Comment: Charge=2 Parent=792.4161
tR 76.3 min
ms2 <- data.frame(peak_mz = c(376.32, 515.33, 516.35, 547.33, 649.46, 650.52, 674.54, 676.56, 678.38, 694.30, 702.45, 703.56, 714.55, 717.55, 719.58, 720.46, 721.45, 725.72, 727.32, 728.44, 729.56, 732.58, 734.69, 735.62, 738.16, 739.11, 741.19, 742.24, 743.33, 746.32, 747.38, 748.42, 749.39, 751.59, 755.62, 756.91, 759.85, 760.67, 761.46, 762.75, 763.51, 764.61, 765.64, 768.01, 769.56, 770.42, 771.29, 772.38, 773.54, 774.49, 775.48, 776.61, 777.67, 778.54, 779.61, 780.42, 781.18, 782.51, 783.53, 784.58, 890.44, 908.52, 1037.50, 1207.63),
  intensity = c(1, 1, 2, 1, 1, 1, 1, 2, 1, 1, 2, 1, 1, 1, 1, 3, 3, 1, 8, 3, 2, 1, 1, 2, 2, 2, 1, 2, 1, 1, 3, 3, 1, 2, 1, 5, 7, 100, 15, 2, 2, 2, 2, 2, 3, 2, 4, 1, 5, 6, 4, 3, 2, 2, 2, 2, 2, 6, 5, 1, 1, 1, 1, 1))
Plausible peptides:
* [TMT6plex]-M[Oxidation]AVEDVFTITGR, probability 0.30
* anything else, probability 0.70
Precursor neutral mass: 1582.818 Da
Fragment ions:
b5-H2O+ 773.54
a5+ 763.51

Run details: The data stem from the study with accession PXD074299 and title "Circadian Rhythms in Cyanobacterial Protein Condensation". The sample comes from Synechococcus elongatus PCC 7942 = FACHB-805. Sample details: strain: PCC 7942; time: dawn; extract: soluble supernatant fraction. The digestion used trypsin. Setup: Orbitrap Fusion Lumos, CID. Fragment masses are of low resolution, good to about 0.5 m/z.